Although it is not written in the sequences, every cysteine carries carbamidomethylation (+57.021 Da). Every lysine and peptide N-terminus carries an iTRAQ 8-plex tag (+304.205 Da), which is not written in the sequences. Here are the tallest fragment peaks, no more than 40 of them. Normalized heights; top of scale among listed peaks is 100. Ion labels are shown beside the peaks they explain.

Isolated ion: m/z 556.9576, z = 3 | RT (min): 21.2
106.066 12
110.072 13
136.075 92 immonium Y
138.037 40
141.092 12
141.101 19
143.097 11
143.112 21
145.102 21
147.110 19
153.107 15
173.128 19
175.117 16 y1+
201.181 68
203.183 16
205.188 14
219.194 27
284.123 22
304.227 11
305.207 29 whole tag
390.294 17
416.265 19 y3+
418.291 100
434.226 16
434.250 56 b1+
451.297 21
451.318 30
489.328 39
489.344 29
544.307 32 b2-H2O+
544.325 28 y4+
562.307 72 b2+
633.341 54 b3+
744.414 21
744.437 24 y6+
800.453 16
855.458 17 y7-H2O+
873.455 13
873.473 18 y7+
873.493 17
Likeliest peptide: EQAYESIQQLR (99%)
Calculated monoisotopic mass: 1667.8786 Da | Matched intensity: 40% | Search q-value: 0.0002 | Residues the ladder does not order: S6-I7, Q9-L10

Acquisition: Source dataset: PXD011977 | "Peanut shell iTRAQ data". Sample organism: Arachis hypogaea. For digestion, trypsin was used. Data acquired on TripleTOF 5600.